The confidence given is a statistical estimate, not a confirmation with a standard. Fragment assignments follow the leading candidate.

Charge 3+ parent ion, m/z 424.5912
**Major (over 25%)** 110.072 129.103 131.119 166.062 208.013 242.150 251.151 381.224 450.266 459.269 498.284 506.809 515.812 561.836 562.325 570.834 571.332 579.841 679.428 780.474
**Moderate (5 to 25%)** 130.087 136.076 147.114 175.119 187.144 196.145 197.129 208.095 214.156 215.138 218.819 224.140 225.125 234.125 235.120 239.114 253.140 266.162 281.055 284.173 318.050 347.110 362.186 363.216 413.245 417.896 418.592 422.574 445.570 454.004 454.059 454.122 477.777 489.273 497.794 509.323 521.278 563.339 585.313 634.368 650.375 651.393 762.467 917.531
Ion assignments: 147.114 -> y1 | 284.173 -> y2 | 381.224 -> y3 | 509.323 -> y4 | 679.428 -> y6 | 780.474 -> y7 | 917.531 -> y8 | 459.269 -> y8++ | 515.812 -> y9++ | 579.841 -> y10++ | 242.150 -> b2 | 563.339 -> b10++ | 129.103 -> y1-H2O | 130.087 -> y1-NH3 | 266.162 -> y2-H2O | 363.216 -> y3-H2O | 762.467 -> y7-H2O | 450.266 -> y8-H2O++ | 506.809 -> y9-H2O++ | 570.834 -> y10-H2O++ | 571.332 -> y10-NH3++ | 224.140 -> b2-H2O | 225.125 -> b2-NH3 | 214.156 -> a2 | 418.592 -> prec-H2O+++ | 235.120 -> internal PH | 239.114 -> internal HT | 251.151 -> internal IH | 110.072 -> H immonium
Hits: {"IQIHTGIKPHK": "99%"}
Modifications: none
Chemical formula: C58H98N18O14
Monoisotopic mass: 1270.7510 Da
Error: +0.6 ppm
Bond coverage: 9 of 10
Order not fixed by the main ion series: G6-I7

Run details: Organism: Homo sapiens. Note that fragmentation was by HCD.